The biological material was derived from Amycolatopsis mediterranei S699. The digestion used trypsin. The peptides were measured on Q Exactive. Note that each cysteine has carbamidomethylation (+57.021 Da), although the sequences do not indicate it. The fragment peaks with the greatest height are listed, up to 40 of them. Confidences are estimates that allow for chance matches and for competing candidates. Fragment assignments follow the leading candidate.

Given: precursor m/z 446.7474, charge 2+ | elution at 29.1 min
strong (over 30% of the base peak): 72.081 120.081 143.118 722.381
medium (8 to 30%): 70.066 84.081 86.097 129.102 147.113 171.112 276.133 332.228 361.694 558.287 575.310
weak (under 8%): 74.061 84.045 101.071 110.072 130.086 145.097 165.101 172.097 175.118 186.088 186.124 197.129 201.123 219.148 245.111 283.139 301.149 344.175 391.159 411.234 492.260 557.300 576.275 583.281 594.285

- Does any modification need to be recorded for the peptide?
  No, none to report.

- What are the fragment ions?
  147.113 = y1 +K, 332.228 = y3 +GK, 575.310 = y5 +QD, 722.381 = y6 +F, 361.694 = y6^2, 171.112 = b2 +AV, 129.102 = y1-H2O, 130.086 = y1-NH3, 557.300 = y5-H2O, 558.287 = y5-NH3, 143.118 = a2, 186.124 = GK internal, 276.133 = FQ internal, 301.149 = DGK internal, 391.159 = FQD internal, 72.081 = Imm-V, 84.045 = Imm-Q-NH3, 84.081 = Imm-K-NH3, 101.071 = Imm-Q, 120.081 = Imm-F

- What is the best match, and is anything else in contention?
  AVFQDGKK (almost certain, 99%)

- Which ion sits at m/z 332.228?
  Identity of m/z 332.228: y3 - the last 3 residues (GKK), charge 1+.

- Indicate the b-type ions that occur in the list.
  b2.

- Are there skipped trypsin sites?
  missed=1; after K7.